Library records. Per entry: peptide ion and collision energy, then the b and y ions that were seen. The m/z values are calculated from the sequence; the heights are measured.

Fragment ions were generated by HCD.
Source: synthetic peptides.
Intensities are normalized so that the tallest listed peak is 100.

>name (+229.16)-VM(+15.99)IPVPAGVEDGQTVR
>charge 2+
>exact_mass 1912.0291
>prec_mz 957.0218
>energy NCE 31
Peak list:
[175.1190, 12] [y1]
[329.2386, 25] [b1]
[375.2350, 1] [y3]
[476.2740, 30] [b2]
[560.3151, 69] [y5]
[564.7858, 5] [y11 2+]
[589.3581, 43] [b3]
[675.3420, 11] [y6]
[686.4108, 2] [b4]
[785.4792, 25] [b5]
[804.3846, 1] [y7]
[903.4531, 4] [y8]
[953.5692, 4] [b7]
[960.4745, 5] [y9]
[1031.5116, 2] [y10]
[1109.6591, 2] [b9]
[1128.5643, 43] [y11]
[1227.6328, 5] [y12]
[1238.7017, 4] [b10]
[1324.6855, 100] [y13]
[1353.7285, 18] [b11]
[1437.7697, 10] [y14]
[1584.8051, 7] [y15]
[1738.9247, 2] [b15]

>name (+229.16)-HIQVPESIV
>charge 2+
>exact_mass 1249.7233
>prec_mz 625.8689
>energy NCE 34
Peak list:
[118.0863, 2] [y1]
[231.1703, 9] [y2]
[318.2024, 2] [y3]
[354.2237, 40] [b4 2+]
[367.2291, 12] [b1]
[402.7501, 7] [b5 2+]
[467.2714, 16] [b6 2+]
[480.3132, 14] [b2]
[510.7874, 11] [b7 2+]
[544.2977, 15] [y5]
[608.3718, 48] [b3]
[643.3661, 1] [y6]
[707.4402, 100] [b4]
[933.5355, 6] [b6]
[1020.5676, 8] [b7]

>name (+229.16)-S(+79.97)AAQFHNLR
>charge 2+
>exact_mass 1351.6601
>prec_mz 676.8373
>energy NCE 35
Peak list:
[175.1190, 100] [y1]
[288.2030, 25] [y2]
[397.1686, 52] [b1]
[402.2459, 30] [y3]
[468.2057, 8] [b2]
[476.2180, 11] [b6 2+]
[533.2394, 34] [b7 2+]
[539.2428, 14] [b3]
[589.7815, 11] [b8 2+]
[667.3014, 21] [b4]
[686.3733, 38] [y5]
[814.4318, 25] [y6]
[885.4689, 29] [y7]
[951.4287, 6] [b6]
[956.5061, 45] [y8]

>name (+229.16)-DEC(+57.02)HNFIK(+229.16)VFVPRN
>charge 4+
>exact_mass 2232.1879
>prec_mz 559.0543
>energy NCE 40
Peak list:
[133.0608, 8] [y1]
[345.1971, 67] [b1]
[386.1683, 38] [b4 2+]
[386.2146, 15] [y3]
[443.1898, 75] [b5 2+]
[474.2397, 60] [b2]
[485.2831, 8] [y4]
[501.5991, 12] [b8 3+]
[516.7239, 18] [b6 2+]
[544.8425, 61] [y7 2+]
[601.3846, 31] [y8 2+]
[632.3515, 21] [y5]
[634.2704, 100] [b3]
[674.9188, 60] [y9 2+]
[731.4199, 15] [y6]
[731.9402, 33] [y10 2+]
[771.3293, 11] [b4]

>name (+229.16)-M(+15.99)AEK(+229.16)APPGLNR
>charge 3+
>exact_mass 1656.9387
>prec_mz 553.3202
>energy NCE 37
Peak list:
[175.1190, 76] [y1]
[289.1619, 7] [y2]
[327.1901, 11] [y6 2+]
[377.2056, 7] [b1]
[402.2459, 2] [y3]
[459.2674, 16] [y4]
[467.7752, 11] [b4 2+]
[541.3376, 29] [y8 2+]
[551.8202, 4] [b6 2+]
[556.3202, 24] [y5]
[577.2853, 4] [b3]
[605.8589, 20] [y9 2+]
[628.8573, 27] [b8 2+]
[641.3774, 100] [y10 2+]
[653.3729, 93] [y6]
[685.3994, 11] [b9 2+]
[724.4100, 22] [y7]
[742.4208, 11] [b10 2+]

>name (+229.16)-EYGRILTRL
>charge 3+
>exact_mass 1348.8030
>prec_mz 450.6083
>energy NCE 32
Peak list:
[132.1019, 11] [y1]
[195.1290, 2] [y3 2+]
[251.6710, 6] [y4 2+]
[288.2030, 5] [y2]
[308.2130, 3] [y5 2+]
[359.2128, 57] [b1]
[368.2030, 100] [b4 2+]
[386.2636, 3] [y6 2+]
[389.2507, 72] [y3]
[414.7743, 6] [y7 2+]
[424.7450, 14] [b5 2+]
[481.2870, 31] [b6 2+]
[496.3060, 56] [y8 2+]
[502.3347, 98] [y4]
[522.2761, 30] [b2]
[531.8109, 30] [b7 2+]
[579.2976, 23] [b3]
[615.4188, 48] [y5]

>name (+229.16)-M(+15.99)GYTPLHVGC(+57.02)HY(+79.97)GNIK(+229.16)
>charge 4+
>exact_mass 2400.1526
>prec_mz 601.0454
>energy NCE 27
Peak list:
[376.2757, 57] [y1]
[434.2271, 2] [b2]
[452.2306, 2] [y5 2+]
[489.3598, 14] [y2]
[498.5689, 50] [y10 3+]
[500.2426, 12] [b11 3+]
[520.7600, 5] [y6 2+]
[523.2706, 46] [b7 2+]
[568.6145, 32] [y12 3+]
[572.8047, 27] [b8 2+]
[581.2525, 35] [b12 3+]
[597.2904, 100] [b3]
[600.2596, 18] [b13 3+]
[603.4027, 11] [y3]
[629.2861, 71] [y8 2+]
[638.2739, 38] [b14 3+]
[660.4242, 25] [y4]
[675.9686, 12] [b15 3+]
[678.8203, 64] [y9 2+]
[681.3308, 6] [b10 2+]
[698.3381, 25] [b4]
[747.3497, 33] [y10 2+]
[749.8603, 9] [b11 2+]
[803.8918, 6] [y11 2+]
[852.4182, 15] [y12 2+]
[903.4539, 7] [y5]
[908.4749, 19] [b6]
[956.9073, 3] [b14 2+]

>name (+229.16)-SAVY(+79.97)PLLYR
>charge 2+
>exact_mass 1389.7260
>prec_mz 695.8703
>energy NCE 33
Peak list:
[175.1190, 100] [y1]
[317.2022, 48] [b1]
[338.1823, 70] [y2]
[388.2393, 50] [b2]
[451.2664, 28] [y3]
[487.3078, 42] [b3]
[564.3504, 2] [y4]
[661.4032, 24] [y5]
[730.3374, 73] [b4]
[827.3902, 3] [b5]
[904.4329, 11] [y6]
[940.4742, 41] [b6]
[1003.5012, 16] [y7]
[1053.5583, 35] [b7]
[1074.5383, 24] [y8]
[1216.6217, 20] [b8]

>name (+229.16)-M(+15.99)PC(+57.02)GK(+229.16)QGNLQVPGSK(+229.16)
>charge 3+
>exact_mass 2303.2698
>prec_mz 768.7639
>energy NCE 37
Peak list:
[309.1946, 5] [y4 2+]
[376.2757, 6] [y1]
[377.2056, 11] [b1]
[520.3292, 7] [y3]
[588.8171, 2] [b6 2+]
[617.3820, 100] [y4]
[628.8616, 1] [y10 2+]
[674.3493, 5] [b8 2+]
[716.4504, 15] [y5]
[730.8914, 4] [b9 2+]
[794.9207, 15] [b10 2+]
[836.0013, 4] [y12 2+]
[916.0167, 2] [y13 2+]
[957.5930, 3] [y7]
[964.5430, 25] [y14 2+]
[1071.6360, 1] [y8]
[1128.6575, 3] [y9]
[1256.7161, 1] [y10]

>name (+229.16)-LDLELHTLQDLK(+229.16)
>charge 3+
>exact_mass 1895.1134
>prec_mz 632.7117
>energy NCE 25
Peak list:
[376.2757, 25] [y1]
[475.7791, 62] [b6 2+]
[489.3598, 38] [y2]
[526.3029, 100] [b7 2+]
[542.3217, 25] [y7 2+]
[582.8449, 50] [b8 2+]
[598.8636, 50] [y8 2+]
[604.3867, 50] [y3]
[646.8742, 50] [b9 2+]
[700.4079, 50] [b4]
[704.3877, 50] [b10 2+]
[732.4453, 88] [y4]
[760.9297, 12] [b11 2+]
[813.4919, 38] [b5]
[845.5294, 50] [y5]
[946.5771, 50] [y6]
[950.5508, 12] [b6]

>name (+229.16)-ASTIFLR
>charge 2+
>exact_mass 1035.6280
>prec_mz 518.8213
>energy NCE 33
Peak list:
[175.1190, 100] [y1]
[288.2030, 5] [y2]
[301.2073, 16] [b1]
[388.2393, 6] [b2]
[435.2714, 4] [y3]
[489.2870, 25] [b3]
[548.3555, 4] [y4]
[602.3711, 77] [b4]
[649.4032, 6] [y5]
[736.4352, 17] [y6]
[749.4395, 83] [b5]
[862.5236, 27] [b6]

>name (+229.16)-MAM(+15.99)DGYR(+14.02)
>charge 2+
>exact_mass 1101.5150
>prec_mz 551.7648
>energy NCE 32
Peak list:
[189.1346, 30] [y1]
[352.1979, 1] [y2]
[361.2107, 12] [b1]
[409.2194, 100] [y3]
[432.2478, 5] [b2]
[524.2463, 8] [y4]
[579.2832, 3] [b3]
[671.2817, 2] [y5]
[694.3101, 27] [b4]
[742.3188, 4] [y6]
[751.3316, 7] [b5]
[914.3950, 7] [b6]

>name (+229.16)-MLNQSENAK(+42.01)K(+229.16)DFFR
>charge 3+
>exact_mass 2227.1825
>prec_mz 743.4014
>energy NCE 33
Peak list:
[175.1190, 47] [y1]
[322.1874, 8] [y2]
[361.2107, 36] [b1]
[469.2558, 100] [y3]
[474.2948, 23] [b2]
[556.3267, 10] [y6 2+]
[584.2827, 9] [y4]
[588.3377, 17] [b3]
[591.8453, 9] [y7 2+]
[648.8668, 21] [y8 2+]
[716.3962, 23] [b4]
[756.9041, 8] [y10 2+]
[803.4283, 11] [b5]
[820.9333, 10] [y11 2+]
[822.9608, 10] [b10 2+]
[877.9548, 13] [y12 2+]
[880.4743, 68] [b11 2+]
[932.4709, 15] [b6]
[934.4968, 19] [y13 2+]
[941.5406, 10] [y5]
[954.0085, 8] [b12 2+]
[1027.5427, 20] [b13 2+]
[1046.5138, 8] [b7]
[1111.6461, 7] [y6]

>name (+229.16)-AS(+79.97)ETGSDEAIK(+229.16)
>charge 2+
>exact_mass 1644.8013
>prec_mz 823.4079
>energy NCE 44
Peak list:
[301.2073, 55] [b1]
[376.2757, 100] [y1]
[489.3598, 29] [y2]
[560.3969, 23] [y3]
[689.4395, 20] [y4]
[804.4664, 4] [y5]
[891.4985, 3] [y6]
[948.5200, 6] [y7]